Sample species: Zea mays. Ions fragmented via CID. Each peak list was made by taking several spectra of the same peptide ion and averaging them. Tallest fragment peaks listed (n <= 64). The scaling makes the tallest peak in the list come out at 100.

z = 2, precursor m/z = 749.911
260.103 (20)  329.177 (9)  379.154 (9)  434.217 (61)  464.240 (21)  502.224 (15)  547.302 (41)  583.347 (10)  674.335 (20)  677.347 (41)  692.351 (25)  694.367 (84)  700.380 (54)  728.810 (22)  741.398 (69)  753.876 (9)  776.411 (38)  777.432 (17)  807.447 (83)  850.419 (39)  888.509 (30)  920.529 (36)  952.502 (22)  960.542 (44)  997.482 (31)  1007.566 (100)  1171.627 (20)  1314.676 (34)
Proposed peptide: LAGSYSLLFLTADK
Probability correct: 99%
Mods: none
Calculated mass: 1497.8079 Da
Intensity explained: 56%
Bond coverage: 8 of 13
Residues whose order the peaks leave open: L1-A2, G3-S4, T11-K14
Peak assignments:
ion	m/z
b4	329.177
internal-AGSY	379.154
y4	434.217
y5	547.302
b7-H2O	674.335
y6-NH3	677.347
b7	692.351
y6	694.367
y7	807.447
y8	920.529
b9	952.502
y9	1007.566
y12	1314.676